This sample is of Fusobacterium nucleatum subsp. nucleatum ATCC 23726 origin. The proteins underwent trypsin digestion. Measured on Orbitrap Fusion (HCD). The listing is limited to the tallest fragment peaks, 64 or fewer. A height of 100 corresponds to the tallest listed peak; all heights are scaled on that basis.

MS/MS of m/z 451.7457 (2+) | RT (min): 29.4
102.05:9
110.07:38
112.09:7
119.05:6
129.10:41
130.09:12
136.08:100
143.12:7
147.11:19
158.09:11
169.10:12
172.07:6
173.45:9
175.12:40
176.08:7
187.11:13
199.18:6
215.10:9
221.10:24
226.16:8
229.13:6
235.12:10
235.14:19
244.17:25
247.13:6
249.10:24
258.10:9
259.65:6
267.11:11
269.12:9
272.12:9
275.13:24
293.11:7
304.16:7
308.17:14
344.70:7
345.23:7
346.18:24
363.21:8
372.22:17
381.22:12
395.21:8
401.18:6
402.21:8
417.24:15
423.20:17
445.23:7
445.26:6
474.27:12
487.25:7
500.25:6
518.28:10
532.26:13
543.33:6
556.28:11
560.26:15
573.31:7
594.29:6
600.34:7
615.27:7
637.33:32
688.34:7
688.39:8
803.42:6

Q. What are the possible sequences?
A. VDGLHHPK (prob. 99%)

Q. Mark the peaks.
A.
- 129.10: y1-18
- 110.07: imm(H)
- 244.17: y2
- 147.11: y1
- 423.20: int(DGLH)
- 308.17: int(GLH)
- 187.11: a2
- 381.22: y3
- 130.09: y1-17
- 518.28: y4
- 272.12: b3
- 215.10: b2
- 688.39: y6
- 226.16: y2-18
- 363.21: y3-18
- 402.21: y7(2+)
- 344.70: y6(2+)
- 445.23: int(GLHH)
- 803.42: y7
- 259.65: y4(2+)

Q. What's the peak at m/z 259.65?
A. m/z 259.65 represents y4(2+), namely the last 4 residues (HHPK), charge 2+.

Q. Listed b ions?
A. b2 and b3.

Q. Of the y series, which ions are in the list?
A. y1, y2, y3, y4, y6 and y7.

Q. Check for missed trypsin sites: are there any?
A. Zero.